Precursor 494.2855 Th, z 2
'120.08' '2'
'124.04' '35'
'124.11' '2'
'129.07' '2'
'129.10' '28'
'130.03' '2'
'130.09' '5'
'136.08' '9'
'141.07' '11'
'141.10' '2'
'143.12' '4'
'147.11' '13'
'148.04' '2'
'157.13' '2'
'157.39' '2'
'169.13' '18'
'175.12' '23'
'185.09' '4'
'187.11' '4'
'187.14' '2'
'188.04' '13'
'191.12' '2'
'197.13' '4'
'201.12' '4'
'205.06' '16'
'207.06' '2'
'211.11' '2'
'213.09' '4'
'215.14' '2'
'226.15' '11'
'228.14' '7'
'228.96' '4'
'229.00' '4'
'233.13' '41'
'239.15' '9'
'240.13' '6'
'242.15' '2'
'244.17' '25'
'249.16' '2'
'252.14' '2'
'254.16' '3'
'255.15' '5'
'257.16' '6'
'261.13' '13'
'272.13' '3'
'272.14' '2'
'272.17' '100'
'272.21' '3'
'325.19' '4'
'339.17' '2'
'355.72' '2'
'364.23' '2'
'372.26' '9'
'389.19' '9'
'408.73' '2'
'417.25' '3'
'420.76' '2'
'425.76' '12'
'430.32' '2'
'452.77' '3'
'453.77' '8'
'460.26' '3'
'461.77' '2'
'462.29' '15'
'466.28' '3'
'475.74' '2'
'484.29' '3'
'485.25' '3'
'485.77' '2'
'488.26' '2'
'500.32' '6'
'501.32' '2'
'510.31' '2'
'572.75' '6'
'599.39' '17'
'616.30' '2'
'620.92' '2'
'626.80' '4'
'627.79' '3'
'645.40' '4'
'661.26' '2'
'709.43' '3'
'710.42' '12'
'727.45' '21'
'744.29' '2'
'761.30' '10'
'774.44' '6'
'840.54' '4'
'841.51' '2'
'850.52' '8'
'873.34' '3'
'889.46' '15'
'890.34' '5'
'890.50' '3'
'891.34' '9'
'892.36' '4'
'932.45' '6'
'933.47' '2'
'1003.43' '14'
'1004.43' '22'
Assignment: M(ox)LQVQKPK
How sure: 99%
Next best: none in contention
PTMs: oxidation on M1
Molecular formula: C43H78N12O12S
Bond coverage: 7 of 7
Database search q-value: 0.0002
Order not shown by the fragments: none
Annotation:
129.10: y1-H2O
130.09: y1-NH3
147.11: y1
197.13: b2-CH4SO
226.15: y2-H2O
233.13: a2
242.15: y4-NH3(2+)
244.17: y2
261.13: b2
325.19: b3-CH4SO
355.72: y6-NH3(2+)
364.23: y6(2+)
372.26: y3
389.19: b3
420.76: y7(2+)
460.26: a4
462.29: p-CH4SO(2+)
484.29: int(QVQK)
485.77: p-NH3(2+)
488.26: b4
500.32: y4
599.39: y5
710.42: y6-NH3
727.45: y6
840.54: y7

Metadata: Protease: trypsin. Fragment spectra were generated by HCD and measured on Orbitrap Exploris 480.